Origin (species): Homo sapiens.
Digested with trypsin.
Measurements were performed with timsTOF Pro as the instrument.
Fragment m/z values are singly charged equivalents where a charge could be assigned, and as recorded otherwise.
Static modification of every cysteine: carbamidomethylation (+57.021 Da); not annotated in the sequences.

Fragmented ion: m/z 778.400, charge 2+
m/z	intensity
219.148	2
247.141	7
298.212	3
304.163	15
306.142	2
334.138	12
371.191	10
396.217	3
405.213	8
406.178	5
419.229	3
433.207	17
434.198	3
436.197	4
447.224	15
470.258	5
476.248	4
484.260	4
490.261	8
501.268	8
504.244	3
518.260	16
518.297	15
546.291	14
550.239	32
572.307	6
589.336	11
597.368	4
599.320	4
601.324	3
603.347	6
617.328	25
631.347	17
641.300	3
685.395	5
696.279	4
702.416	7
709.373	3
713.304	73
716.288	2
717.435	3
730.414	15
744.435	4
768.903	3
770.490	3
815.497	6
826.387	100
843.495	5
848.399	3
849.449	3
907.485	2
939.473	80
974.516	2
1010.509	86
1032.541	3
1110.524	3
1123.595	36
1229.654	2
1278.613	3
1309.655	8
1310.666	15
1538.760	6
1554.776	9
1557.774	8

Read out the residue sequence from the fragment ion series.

The neutral mass calculated from the precursor m/z 778.400 and charge 2+ is 1554.785 Da.

y ions read from the C-terminal end; the starting point is water plus a proton (19.018):
y(n) 436.197: +417.179 = a gap, left open
y(n) 550.239: +114.042 = N
y(n) 713.304: +163.065 = Y
y(n) 826.387: +113.083 = L/I
y(n) 939.473: +113.086 = L/I
y(n) 1010.509: +71.036 = A
y(n) 1123.595: +113.086 = L/I
y(n) 1309.655: +186.060 = possibly W, or A + D, or E + G
Between the last y ion and the whole peptide (MH+): 246.14 = possibly F + V

b ions, from the N-terminus, starting at a proton (1.007):
b2 247.141: +246.134 = possibly F + V
b3 304.163: +57.022 = G
b4 433.207: +129.044 = E
b5 546.291: +113.084 = L/I
b6 617.328: +71.037 = A
b7 730.414: +113.086 = L/I
b8 843.495: +113.081 = L/I

What the steps support is (246.134 Da)GELALLYN(417.179 Da); they leave the rest open. L stands for leucine or isoleucine, which have the same mass.

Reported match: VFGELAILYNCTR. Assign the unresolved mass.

246.134 = VF (calculated 246.137)
417.179 = C[Carbamidomethyl]TR (calculated 417.179)
Whole peptide: calculated 1554.786 Da, measured 1554.785.

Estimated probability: 99%
Peak assignments: 826.387 (y(6)) | 1010.509 (y(8)) | 939.473 (y(7)) | 713.304 (y(5)) | 1123.595 (y(9)) | 550.239 (y(4)) | 617.328 (b(6)) | 433.207 (b(4)) | 730.414 (b(7)) | 304.163 (b(3)) | 447.224 (int. FGEL) | 518.297 (a(5)) | 546.291 (b(5)) | 334.138 (int. FGE) | 589.336 (a(6)) | 371.191 (int. GELA) | 405.213 (a(4)) | 1309.655 (y(11)) | 702.416 (a(7)) | 247.141 (b(2)) | 815.497 (a(8)) | 843.495 (b(8)) | 436.197 (y(3)) | 599.320 (b(6)-H2O) | 696.279 (y(5)-NH3) | 298.212 (int. LAI) | 219.148 (a(2))